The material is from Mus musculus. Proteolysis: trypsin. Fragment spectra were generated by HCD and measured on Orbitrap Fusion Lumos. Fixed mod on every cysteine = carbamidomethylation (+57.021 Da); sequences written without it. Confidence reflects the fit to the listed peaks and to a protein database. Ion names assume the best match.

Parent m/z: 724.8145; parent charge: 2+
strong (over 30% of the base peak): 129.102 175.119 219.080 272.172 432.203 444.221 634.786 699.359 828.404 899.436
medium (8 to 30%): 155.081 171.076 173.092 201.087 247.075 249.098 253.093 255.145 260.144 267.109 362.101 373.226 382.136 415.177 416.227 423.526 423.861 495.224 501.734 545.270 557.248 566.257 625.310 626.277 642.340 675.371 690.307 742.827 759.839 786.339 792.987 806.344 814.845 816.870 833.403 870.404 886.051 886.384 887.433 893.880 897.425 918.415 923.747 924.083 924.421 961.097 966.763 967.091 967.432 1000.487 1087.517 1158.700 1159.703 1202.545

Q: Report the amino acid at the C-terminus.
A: Arginine, written R.

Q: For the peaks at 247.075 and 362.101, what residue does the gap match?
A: A residue mass of 115.027, that of aspartate (D), matches the observed gap of 115.026.

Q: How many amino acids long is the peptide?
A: The peptide is 13 residues long.

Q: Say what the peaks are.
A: 175.12 y1; 219.08 a2; 247.08 b2; 362.10 b3; 415.18 y3-NH3; 432.20 y3; 625.31 y5-NH3; 642.34 y5; 699.36 y6; 828.40 y7; 899.44 y8; 1000.49 y9; 1087.52 y10; 1202.55 y11

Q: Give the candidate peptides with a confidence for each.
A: DMDSTAEGPIPCR
Match confidence: 0.98

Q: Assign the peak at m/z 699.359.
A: Peak at m/z 699.359, assigned y6: the last 6 residues (GPIPCR), charge 1+.

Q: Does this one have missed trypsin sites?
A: No.

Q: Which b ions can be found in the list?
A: b2 and b3.

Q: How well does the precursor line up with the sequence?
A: The theoretical m/z is 724.8109, which gives an error of +5.0 ppm.